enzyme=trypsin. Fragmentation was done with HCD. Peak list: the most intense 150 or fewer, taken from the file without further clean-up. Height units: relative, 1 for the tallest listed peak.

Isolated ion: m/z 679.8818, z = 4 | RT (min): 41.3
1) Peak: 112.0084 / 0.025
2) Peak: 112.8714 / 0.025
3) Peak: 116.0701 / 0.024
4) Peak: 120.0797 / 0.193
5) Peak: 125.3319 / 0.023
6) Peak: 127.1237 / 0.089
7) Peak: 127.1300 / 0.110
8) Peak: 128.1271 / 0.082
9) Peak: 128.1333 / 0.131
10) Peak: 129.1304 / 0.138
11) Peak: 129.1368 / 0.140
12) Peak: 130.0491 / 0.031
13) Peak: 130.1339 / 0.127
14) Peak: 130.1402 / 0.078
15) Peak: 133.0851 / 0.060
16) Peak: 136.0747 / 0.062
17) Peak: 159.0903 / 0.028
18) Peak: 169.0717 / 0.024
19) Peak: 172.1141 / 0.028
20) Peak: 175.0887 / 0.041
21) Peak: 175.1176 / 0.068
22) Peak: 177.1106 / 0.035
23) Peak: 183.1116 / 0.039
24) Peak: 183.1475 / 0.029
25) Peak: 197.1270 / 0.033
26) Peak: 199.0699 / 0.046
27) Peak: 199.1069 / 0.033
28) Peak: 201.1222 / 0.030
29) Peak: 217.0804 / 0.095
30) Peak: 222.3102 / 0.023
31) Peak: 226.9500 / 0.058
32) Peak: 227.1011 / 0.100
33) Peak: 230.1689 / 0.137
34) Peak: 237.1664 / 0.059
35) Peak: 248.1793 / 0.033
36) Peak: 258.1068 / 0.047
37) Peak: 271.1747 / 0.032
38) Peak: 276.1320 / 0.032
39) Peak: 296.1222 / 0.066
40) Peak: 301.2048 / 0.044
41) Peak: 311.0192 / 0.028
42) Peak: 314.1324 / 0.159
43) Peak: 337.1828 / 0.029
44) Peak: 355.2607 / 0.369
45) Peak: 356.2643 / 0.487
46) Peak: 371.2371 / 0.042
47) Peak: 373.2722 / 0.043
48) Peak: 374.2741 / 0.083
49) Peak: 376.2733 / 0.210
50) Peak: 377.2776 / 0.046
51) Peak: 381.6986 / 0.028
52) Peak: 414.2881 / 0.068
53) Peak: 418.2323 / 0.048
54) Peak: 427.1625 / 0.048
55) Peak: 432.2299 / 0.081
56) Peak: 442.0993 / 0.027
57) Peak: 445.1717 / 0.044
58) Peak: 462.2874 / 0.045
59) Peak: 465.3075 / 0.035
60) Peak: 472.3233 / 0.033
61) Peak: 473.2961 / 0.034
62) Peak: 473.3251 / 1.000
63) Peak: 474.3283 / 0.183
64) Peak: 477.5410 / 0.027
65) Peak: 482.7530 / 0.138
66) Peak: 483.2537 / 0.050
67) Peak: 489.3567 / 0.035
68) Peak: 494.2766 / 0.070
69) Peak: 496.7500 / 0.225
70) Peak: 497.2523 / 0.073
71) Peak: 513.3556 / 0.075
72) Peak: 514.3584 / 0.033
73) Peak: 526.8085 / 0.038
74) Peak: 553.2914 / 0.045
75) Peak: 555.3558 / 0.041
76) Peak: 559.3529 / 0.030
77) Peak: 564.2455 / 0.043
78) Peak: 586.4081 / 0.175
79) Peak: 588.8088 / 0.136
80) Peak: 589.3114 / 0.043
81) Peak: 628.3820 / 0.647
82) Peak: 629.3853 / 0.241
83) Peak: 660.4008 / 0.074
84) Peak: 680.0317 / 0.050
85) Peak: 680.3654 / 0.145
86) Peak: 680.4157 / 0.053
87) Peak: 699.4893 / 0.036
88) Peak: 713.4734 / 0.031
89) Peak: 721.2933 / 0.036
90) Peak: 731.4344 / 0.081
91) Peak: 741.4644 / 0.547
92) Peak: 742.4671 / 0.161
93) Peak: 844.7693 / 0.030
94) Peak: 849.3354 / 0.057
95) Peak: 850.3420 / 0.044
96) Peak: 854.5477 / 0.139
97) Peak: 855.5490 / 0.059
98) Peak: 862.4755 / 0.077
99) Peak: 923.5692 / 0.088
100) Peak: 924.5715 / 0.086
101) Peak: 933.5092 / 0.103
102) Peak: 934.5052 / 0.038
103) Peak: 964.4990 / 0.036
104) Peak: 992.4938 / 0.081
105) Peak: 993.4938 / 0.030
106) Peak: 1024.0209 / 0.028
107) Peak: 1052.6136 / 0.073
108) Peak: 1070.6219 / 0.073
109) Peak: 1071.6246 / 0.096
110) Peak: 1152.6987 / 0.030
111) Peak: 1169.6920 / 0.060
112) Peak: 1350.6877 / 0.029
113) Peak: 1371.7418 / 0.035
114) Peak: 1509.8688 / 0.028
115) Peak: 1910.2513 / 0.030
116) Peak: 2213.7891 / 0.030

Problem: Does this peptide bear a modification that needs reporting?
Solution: Yes, this peptide has a TMT 6/10/11-plex tag on the N-terminus and a TMT 6/10/11-plex tag on K20.

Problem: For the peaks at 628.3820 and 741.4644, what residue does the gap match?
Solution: The residue matching the gap of 113.0824 is leucine or isoleucine (L/I), residue mass 113.0841.

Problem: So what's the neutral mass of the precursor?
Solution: 2715.498 Da, which is the difference m/z − 1.00728 multiplied by 4.

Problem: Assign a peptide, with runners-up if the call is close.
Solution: (tmt)-ALVDILSEVPESMFQEILPK(tmt) (99%)

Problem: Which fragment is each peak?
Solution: y1 (376.27) | y2 (473.33) | y2++ (237.17) | y3 (586.41) | y4 (699.49) | b1 (301.20) | b2 (414.29) | b3 (513.36) | b4 (628.38) | b5 (741.46) | b6 (854.55) | b8 (1070.62) | b9 (1169.69) | b7-H2O (923.57) | b8-H2O (1052.61) | a5 (713.47) | internal-LS-H2O (183.11) | internal-VP (197.13) | internal-SE-H2O (199.07) | internal-PE-CO (199.11) | internal-LS (201.12) | internal-SE (217.08) | internal-PE (227.10) | internal-QE (258.11) | internal-FQ (276.13) | internal-PES-H2O (296.12) | internal-PES (314.13) | internal-PESM (445.17) | Imm-F (120.08) | tag ion (230.17) | reporter (127.12) | reporter (127.13) | reporter (128.13) | reporter (128.13) | reporter (129.13) | reporter (129.14) | reporter (130.13) | reporter (130.14) | y1 M+1 (377.28) | y2 M+1 (474.33) | b3 M+1 (514.36) | b4 M+1 (629.39) | b5 M+1 (742.47) | b6 M+1 (855.55) | b7-H2O M+1 (924.57) | b8 M+1 (1071.62)